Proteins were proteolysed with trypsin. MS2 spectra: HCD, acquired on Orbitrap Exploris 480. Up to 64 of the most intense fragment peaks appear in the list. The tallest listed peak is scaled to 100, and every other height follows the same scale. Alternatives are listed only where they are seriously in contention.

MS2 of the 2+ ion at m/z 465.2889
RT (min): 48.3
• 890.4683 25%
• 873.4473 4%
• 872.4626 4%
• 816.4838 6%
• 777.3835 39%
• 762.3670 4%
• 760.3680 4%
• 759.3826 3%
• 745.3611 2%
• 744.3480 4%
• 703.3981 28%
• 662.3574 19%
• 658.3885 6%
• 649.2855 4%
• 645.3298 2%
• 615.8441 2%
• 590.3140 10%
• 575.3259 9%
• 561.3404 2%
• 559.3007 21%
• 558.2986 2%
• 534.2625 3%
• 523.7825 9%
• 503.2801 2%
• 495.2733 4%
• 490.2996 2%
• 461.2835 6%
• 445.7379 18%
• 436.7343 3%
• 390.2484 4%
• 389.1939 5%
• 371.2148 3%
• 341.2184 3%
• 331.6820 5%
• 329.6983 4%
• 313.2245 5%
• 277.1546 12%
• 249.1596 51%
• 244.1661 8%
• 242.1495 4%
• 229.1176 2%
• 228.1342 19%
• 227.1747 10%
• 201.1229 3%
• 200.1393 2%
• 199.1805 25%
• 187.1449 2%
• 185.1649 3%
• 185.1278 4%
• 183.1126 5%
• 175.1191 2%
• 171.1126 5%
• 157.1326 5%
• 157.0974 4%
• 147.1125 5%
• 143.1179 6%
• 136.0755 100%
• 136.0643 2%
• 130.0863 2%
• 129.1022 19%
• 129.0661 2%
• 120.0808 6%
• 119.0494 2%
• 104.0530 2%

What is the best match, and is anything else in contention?
IIISATSPK
Est. probability: 99%

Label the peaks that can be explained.
129.10 (y1-H2O+); 130.09 (y1-NH3+); 147.11 (y1+); 199.18 (a2+); 227.17 (b2+); 244.17 (y2+); 503.28 (y5+); 590.31 (y6+); 703.40 (y7+); 816.48 (y8+)
Probable co-eluting peptide: YLAGVLDSNASRK, 3+, precursor 465.26. Ions: 277.15 (b2+); 390.25 (y3+); 461.28 (y4+); 575.33 (y5+); 662.36 (y6+); 777.38 (y7+); 890.47 (y8+)